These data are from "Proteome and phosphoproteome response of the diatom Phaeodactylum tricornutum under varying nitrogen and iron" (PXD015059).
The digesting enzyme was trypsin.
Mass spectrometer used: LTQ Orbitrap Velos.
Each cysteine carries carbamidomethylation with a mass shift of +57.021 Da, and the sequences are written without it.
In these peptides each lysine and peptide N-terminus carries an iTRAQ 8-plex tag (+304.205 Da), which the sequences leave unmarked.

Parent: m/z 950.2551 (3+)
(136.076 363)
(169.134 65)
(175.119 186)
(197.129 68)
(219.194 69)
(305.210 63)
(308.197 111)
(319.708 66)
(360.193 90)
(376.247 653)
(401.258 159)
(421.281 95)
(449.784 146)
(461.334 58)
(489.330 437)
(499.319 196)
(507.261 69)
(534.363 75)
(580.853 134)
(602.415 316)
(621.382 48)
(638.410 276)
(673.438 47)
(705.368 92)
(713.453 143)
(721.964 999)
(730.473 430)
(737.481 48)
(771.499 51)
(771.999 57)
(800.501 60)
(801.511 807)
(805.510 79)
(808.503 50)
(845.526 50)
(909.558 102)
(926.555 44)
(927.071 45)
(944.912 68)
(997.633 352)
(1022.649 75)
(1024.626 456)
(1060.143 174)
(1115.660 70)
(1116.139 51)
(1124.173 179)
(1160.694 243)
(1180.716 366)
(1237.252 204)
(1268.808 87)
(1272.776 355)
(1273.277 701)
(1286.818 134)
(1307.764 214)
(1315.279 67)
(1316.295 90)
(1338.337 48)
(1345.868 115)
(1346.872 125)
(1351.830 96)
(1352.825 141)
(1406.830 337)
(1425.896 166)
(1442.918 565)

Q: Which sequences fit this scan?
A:
1) AILQAPVYFVPPLLLTAVPPIRR 99%

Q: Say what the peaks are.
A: y1 175.119, y5 638.410, y5 2+ 319.708, y6 737.481, y7 808.503, y8 909.558, y9 1022.649, y12 1345.868, y12 2+ 673.438, y13 1442.918, y13 2+ 721.964, y14 2+ 771.499, y16 2+ 926.555, y18 2+ 1024.626, y19 2+ 1060.143, y20 2+ 1124.173, y21 2+ 1180.716, y22 2+ 1237.252, b1 376.247, b2 489.330, b3 602.415, b4 730.473, b5 801.511, b7 997.633, b8 1160.694, b9 1307.764, b10 1406.830, y5-NH3 621.382, y13-NH3 1425.896, y20-NH3 2+ 1115.660, b4-NH3 713.453, a2 461.334, int(PV-CO) 169.134, int(PV) 197.129, int(PPL) 308.197, int(PVY) 360.193, int(PPLL) 421.281, int(PVYF) 507.261, int(PPLLL) 534.363, immonium Y 136.076, whole tag 305.210, y14 2+ isotope 771.999, y12 isotope 1346.872

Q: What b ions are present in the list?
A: b1, b2, b3, b4, b5, b7, b8, b9 and b10.

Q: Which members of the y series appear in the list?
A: y1, y5, y6, y7, y8, y9, y12, y13, y14, y16, y18, y19, y20, y21 and y22.

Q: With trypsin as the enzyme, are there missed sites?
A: Number missed: 1, directly after R22.